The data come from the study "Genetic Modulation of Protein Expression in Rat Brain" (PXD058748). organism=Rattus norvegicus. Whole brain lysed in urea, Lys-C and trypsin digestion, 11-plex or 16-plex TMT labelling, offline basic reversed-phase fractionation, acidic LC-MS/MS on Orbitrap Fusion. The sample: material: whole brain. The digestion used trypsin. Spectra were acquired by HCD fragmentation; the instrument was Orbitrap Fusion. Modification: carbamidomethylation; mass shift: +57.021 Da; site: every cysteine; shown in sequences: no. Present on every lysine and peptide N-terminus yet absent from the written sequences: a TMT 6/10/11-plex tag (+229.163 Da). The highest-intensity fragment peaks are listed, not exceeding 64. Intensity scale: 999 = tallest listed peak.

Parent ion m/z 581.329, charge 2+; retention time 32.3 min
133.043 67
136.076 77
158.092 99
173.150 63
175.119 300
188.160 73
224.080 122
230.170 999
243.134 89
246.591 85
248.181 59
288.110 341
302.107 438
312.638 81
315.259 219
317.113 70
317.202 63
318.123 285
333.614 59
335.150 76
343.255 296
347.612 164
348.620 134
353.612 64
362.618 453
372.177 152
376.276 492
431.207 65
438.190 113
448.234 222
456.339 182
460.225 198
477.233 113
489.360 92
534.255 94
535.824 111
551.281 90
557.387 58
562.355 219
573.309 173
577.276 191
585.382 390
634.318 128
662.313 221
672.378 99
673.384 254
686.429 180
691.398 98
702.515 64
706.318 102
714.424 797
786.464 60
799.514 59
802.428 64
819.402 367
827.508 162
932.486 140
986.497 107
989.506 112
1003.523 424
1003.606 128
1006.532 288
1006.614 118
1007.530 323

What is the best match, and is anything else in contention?
IIEEICR (near certain)

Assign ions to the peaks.
immonium C(cam) = 133.043; y1-17 = 158.092; y1 = 175.119; cleaved tag = 230.170; a1 = 315.259; y2-17 = 318.123; y2 = 335.150; b1 = 343.255; internal IEE = 372.177; y3-17 = 431.207; y3 = 448.234; b2 = 456.339; a3 = 557.387; y4 = 577.276; b3 = 585.382; a4 = 686.429; y5 = 706.318; b4 = 714.424; a5 = 799.514; y6 = 819.402; b5 = 827.508